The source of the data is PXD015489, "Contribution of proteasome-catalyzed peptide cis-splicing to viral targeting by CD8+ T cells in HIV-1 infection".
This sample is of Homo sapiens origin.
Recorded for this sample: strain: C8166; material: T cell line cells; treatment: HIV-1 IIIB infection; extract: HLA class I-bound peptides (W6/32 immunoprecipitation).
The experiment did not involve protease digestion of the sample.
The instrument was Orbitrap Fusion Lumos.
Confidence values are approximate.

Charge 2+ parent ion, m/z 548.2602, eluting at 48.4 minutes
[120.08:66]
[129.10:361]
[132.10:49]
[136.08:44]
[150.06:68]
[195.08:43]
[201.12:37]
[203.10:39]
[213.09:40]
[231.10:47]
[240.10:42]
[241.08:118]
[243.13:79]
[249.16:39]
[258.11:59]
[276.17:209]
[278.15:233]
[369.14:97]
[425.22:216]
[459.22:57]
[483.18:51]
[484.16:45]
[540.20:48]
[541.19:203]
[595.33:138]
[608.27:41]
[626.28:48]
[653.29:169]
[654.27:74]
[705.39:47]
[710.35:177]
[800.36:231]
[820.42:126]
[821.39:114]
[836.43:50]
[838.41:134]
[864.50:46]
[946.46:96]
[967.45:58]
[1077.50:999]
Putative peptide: QEQDGIFKM
Chance of being right: 99%
Mods: none | Calculated monoisotopic mass: 1094.5066 Da | Share of listed intensity explained: 55% | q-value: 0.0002 | Source protein: NBAS subunit of NRZ tethering complex (NBAS, A2RRP1) | Protein positions: 316-324
Explained peaks: 150.06 y1; 278.15 y2; 425.22 y3; 595.33 y5; 710.35 y6; 838.41 y7; 967.45 y8; 258.11 b2; 946.46 b8; 821.39 y7-NH3; 240.10 b2-H2O; 241.08 b2-NH3; 369.14 b3-NH3; 483.18 b4-H2O; 484.16 b4-NH3; 540.20 b5-H2O; 541.19 b5-NH3; 653.29 b6-H2O; 654.27 b6-NH3; 800.36 b7-H2O; 276.17 internal FK; 120.08 imm. F